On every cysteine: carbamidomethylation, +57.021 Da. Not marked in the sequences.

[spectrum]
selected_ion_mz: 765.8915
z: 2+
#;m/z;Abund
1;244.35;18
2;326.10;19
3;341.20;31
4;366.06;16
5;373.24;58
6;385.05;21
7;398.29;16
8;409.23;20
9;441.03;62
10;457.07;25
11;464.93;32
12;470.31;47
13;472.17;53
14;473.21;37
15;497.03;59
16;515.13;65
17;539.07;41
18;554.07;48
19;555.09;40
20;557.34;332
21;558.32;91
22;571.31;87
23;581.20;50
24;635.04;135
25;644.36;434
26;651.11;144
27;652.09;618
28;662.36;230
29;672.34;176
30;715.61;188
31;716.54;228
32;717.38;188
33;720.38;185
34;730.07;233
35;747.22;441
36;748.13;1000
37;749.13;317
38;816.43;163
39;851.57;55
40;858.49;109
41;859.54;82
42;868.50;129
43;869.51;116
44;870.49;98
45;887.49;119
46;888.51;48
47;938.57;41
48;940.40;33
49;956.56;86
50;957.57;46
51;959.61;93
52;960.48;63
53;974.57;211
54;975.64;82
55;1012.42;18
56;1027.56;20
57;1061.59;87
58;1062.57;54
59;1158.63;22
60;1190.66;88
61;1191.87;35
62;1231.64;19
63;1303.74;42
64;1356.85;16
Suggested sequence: NLLESSATASPSPTR
Confidence in the match: 0.99
PTMs: none; Formula: C63H107N19O25; Theoretical neutral mass: 1529.7686 Da; Share of listed intensity explained: 31%; From protein: SNF1 protein kinase subunit beta-1 (SIP1, P32578); Position in protein: 189-203; Organism: Saccharomyces cerevisiae; Order taken from the database: N1-L2, S5-S12, P13-R15
Explained peaks: b3 341.20, y3 373.24, b4 470.31, y5 or b5 557.34, y6 or b6 644.36, y13++ 652.09, y8 or b8 816.43, y9 or b9 887.49, b10-H2O or y10-H2O 956.56, y10 or b10 974.57, y11 1061.59, y11 isotope 1062.57, b12 1158.63, y12 1190.66, y13 1303.74

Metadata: This sample is of Saccharomyces cerevisiae origin. Conditions of this sample: material: Snf2-GFP affinity purification; extract: GFP nanobody pull-down, in-gel trypsin digest. Proteins were proteolysed with trypsin. Tandem mass spectra were obtained on Orbitrap Fusion. The fragment scans are low resolution (about ±0.5 m/z).